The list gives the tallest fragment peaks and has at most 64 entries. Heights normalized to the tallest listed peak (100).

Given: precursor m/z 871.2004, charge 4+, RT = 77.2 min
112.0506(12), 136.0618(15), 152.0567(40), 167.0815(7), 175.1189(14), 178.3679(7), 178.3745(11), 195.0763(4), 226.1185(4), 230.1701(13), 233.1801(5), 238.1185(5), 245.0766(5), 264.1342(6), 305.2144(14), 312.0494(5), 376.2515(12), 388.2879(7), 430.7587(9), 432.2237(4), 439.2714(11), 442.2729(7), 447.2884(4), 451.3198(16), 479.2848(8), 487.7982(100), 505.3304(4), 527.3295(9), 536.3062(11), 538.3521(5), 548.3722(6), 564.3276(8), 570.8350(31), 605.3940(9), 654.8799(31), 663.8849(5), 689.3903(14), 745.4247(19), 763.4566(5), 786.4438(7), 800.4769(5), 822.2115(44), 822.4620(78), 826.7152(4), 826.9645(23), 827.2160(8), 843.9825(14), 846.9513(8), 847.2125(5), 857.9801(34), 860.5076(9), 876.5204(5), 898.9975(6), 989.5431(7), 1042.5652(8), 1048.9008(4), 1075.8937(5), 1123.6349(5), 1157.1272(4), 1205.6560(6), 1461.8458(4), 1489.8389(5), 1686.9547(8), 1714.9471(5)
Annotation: 175.12 -> y(1), 226.12 -> PQ internal, 305.21 -> tag ion, 376.25 -> b(1), 430.76 -> y(8)-NH3 2+, 439.27 -> y(8) 2+, 447.29 -> b(2), 479.28 -> y(9)-NH3 2+, 487.80 -> y(9) 2+, 527.33 -> y(5), 564.33 -> b(9) 2+, 570.84 -> y(11)-H3PO4 2+, 654.88 -> y(13)-H3PO4 2+, 745.42 -> b(13) 2+, 763.46 -> y(7)-NH3, 857.98 -> b(15) 2+, 860.51 -> y(8)-NH3, 876.52 -> b(6), 989.54 -> b(18)-H3PO4 2+, 1461.85 -> a(13), 1489.84 -> b(13), 1686.95 -> a(15), 1714.95 -> b(15)
Ranked matches:
1. (tmtpro)-AATATRPPGPPPAPQPPS(ph)PAPS(ph)PPPRPALAR (strong)
Modified residues: a TMTpro tag on the N-terminus, phosphorylation on S18 and phosphorylation on S22; Precursor error: -0.9 ppm; Intensity explained: 44%; Bond coverage: 10 of 30; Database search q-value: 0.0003; Species: Mus musculus; Stretches of unproven order: T3-R6, P7-G9, P10-A13, P14-Q15, P16-S22, P24-R26, P27-A30

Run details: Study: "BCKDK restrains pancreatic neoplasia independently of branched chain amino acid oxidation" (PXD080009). The specimen is from Mus musculus. Recorded for this sample: material: pancreas tissue; extract: phosphopeptide enrichment (Fe-NTA). Digestion enzyme: trypsin. Note that the data were acquired on Orbitrap Fusion Lumos with HCD fragmentation.